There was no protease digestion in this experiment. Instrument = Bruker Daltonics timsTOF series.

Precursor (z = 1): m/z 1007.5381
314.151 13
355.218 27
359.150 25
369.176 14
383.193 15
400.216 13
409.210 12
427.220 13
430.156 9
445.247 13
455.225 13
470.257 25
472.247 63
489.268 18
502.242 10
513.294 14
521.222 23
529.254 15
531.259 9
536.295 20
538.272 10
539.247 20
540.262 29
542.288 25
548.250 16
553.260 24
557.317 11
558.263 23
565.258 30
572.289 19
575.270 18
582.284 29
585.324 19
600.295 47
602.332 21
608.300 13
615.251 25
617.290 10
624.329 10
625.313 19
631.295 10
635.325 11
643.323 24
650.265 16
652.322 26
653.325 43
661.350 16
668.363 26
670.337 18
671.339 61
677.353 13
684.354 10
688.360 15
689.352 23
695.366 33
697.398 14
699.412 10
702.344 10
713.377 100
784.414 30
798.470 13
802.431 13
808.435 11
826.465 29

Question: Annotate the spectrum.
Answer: y4 (536.295), b4 (359.150), b5 +L (472.247), b6 +Q (600.295), b7 +L (713.377), b8 +L (826.465), b6-H2O (582.284), b7-H2O (695.366), b8-H2O (808.435), a8 (798.470), internal SALQ (400.216)

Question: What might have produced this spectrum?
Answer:
1. AESALQLLY: 99%

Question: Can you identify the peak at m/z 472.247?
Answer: m/z 472.247, ion b5, the first 5 residues (AESAL), charge 1+.

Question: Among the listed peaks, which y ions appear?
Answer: y4.

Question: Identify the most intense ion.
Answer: What appears at m/z 713.377 is b7, namely the first 7 residues (AESALQL), charge 1+.

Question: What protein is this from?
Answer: Talin-1 (TLN1, Q9Y490), residues 1769 to 1777.